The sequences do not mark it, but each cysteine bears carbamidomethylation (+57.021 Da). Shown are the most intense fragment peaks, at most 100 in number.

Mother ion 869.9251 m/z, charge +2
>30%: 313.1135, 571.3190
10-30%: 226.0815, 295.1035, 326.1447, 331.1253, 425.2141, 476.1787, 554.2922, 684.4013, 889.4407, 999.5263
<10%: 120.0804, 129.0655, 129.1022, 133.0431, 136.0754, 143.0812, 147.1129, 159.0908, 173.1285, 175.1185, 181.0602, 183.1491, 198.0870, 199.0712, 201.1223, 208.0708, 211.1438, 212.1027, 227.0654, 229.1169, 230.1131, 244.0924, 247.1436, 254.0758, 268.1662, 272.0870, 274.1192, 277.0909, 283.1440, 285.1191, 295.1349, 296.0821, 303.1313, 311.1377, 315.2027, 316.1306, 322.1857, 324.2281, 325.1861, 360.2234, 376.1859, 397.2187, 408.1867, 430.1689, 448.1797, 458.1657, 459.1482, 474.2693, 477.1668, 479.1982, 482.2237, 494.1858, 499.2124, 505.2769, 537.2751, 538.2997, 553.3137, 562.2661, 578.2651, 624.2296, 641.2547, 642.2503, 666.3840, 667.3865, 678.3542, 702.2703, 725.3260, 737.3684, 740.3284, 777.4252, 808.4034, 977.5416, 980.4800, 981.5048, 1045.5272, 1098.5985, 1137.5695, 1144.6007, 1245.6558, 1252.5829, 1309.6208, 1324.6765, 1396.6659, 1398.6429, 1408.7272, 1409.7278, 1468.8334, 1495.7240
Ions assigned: y1 (175.12); y2 (322.19); y5 (678.35); y6 (777.43); y8 (977.54); y9 (1137.57); y10 (1252.58); y11 (1309.62); y12 (1396.67); b2 (143.08); b3 (230.11); b3-H2O (212.10); b4-H2O (325.19); F immonium (120.08); C(cam) immonium (133.04)
Sequences that fit:
#1 AASLSGDCSLVNELFR 90%
Formula: C73H119N21O26S; Precursor error: +0.0 ppm; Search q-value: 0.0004; Protein's organism: Mus musculus; Measured neutral mass: 1737.836 Da; Residues the ladder does not order: S9-L10, N12-L14

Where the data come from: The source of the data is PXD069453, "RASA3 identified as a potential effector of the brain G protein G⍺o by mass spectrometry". The sample was obtained from Mus musculus. Experimental condition: material: whole brain lysate immunoprecipitate; treatment: anti-Gαo IP, GDP; dose: 100 µM nucleotide; extract: gel plug in-gel tryptic digest. Digestion was done with trypsin. The spectra come from Q Exactive Plus, and fragmentation was by HCD.